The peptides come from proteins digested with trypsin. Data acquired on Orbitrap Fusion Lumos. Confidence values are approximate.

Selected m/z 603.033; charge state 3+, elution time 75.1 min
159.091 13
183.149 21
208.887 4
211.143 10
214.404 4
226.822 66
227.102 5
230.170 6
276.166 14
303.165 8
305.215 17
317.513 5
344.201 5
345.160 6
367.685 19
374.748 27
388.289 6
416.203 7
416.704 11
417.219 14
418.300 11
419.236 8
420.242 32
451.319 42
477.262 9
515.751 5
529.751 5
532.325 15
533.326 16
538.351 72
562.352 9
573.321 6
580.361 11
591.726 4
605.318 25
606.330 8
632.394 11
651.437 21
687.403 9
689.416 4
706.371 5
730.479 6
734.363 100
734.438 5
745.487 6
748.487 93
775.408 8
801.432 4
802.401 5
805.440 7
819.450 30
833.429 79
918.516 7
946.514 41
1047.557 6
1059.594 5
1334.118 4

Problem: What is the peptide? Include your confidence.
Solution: [TMTpro]-N[Deamidated]GQEVLIPLSK[TMTpro] - 99%

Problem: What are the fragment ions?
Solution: 451.319 [y1], 538.351 [y2], 651.437 [y3], 748.487 [y4], 374.748 [y4^2], 420.242 [b1], 477.262 [b2], 605.318 [b3], 734.363 [b4], 833.429 [b5], 946.514 [b6], 1059.594 [b7], 730.479 [y4-H2O], 706.371 [a4], 805.440 [a5], 918.516 [a6], 183.149 [int(IP-CO)], 211.143 [int(IP)], 305.215 [tag ion]